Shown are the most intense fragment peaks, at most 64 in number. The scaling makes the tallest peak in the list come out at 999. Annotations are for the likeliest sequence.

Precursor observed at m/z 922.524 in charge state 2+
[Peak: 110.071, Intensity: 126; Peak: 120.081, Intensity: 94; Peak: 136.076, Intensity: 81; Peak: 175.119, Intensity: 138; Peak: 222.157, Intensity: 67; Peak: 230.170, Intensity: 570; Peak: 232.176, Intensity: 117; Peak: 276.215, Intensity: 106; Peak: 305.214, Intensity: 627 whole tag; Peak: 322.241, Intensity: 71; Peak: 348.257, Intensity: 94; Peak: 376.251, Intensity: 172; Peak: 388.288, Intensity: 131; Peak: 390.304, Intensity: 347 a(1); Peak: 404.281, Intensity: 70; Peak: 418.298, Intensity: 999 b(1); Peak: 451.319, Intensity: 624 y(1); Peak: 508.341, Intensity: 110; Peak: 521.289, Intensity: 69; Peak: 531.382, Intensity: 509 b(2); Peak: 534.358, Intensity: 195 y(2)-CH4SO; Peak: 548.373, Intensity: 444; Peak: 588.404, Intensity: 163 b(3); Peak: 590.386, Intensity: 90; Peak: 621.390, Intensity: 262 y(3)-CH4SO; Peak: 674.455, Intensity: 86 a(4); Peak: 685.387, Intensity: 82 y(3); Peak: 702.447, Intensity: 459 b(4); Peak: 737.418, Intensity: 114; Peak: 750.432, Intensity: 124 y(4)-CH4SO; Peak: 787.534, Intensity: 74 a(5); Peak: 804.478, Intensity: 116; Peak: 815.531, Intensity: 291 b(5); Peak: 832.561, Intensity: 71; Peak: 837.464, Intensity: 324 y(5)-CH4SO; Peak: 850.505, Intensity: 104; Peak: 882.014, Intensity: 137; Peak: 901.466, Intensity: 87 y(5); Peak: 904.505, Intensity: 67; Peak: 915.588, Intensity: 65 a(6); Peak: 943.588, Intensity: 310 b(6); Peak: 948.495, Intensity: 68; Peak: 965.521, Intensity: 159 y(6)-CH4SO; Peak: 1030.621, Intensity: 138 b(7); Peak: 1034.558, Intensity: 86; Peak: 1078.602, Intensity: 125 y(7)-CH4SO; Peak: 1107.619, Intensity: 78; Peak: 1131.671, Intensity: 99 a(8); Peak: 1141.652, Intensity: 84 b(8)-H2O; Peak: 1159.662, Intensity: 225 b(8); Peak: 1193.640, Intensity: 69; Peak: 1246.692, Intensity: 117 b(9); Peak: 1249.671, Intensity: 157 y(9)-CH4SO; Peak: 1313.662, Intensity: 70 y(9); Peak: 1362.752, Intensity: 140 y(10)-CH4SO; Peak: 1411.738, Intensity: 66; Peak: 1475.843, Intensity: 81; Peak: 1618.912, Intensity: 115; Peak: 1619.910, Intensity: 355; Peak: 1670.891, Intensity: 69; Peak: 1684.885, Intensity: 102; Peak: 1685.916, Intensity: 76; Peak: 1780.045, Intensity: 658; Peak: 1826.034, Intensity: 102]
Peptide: [+304.2071]-LLGNLQSESM[+15.9949]K[+304.2071], 99%
Modifications: a TMTpro tag on the N-terminus, oxidation on M10 and a TMTpro tag on K11
Calculated monoisotopic mass: 1843.0370 Da
Explained intensity: 58%
Bond coverage: 10 of 10
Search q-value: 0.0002
From protein: WD repeat-containing protein 35 (Wdr35, Q8BND3)
Position in protein: 733-743
Observed mass: 1843.033 Da

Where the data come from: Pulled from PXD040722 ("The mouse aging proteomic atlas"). Origin (species): Mus musculus. The sample: strain: C57BL/6J; genotype: wild type; mixed in run: ages 6, 15, 24 and 30 months. Proteins were cut into peptides with trypsin. The instrument was Orbitrap Fusion Lumos.